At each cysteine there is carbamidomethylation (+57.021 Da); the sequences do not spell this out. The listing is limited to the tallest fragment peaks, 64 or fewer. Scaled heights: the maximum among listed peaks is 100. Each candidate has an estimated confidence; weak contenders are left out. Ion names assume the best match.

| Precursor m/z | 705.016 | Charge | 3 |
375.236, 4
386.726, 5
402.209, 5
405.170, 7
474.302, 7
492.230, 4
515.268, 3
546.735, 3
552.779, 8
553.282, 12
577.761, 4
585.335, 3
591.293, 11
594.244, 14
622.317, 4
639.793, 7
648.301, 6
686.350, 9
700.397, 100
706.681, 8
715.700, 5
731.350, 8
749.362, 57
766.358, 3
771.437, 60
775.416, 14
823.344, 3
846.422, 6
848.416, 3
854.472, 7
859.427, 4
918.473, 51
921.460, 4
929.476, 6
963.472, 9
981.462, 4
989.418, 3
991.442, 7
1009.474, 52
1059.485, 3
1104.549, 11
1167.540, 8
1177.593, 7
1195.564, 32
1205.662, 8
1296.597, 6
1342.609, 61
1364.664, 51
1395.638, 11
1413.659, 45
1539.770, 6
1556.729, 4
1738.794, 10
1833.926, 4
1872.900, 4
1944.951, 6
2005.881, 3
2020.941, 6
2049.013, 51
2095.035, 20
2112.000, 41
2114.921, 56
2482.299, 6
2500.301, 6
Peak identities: 375.236 is y3; 474.302 is y4; 492.230 is b4; 552.779 is y9++; 585.335 is y5-H2O; 591.293 is b5; 648.301 is b6; 700.397 is y6; 731.350 is b7-H2O; 749.362 is b7; 771.437 is y7; 846.422 is b8; 854.472 is y8-CH4SO; 918.473 is y8; 1009.474 is b9; 1104.549 is y9; 1195.564 is b10; 1342.609 is b11; 1364.664 is y11; 1395.638 is b12-H2O; 1738.794 is b15
Suggested sequence: RSTM[+15.9949]VGTPYWM[+15.9949]APEVVTR
Estimated confidence: near certain
Elemental formula: C92H145N25O28S2; Bond coverage: 11 of 17; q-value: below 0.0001; Observed mass: 2112.026 Da

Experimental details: The sample was sourced from Mus musculus. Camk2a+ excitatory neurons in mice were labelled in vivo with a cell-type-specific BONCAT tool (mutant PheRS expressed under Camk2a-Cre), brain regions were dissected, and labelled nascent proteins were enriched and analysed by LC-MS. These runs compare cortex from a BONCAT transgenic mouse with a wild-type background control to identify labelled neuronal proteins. The sample: extract: BONCAT-labelled protein enrichment (DBCO beads). The digesting enzyme was trypsin. The mass spectrometer used for acquisition was timsTOF Pro.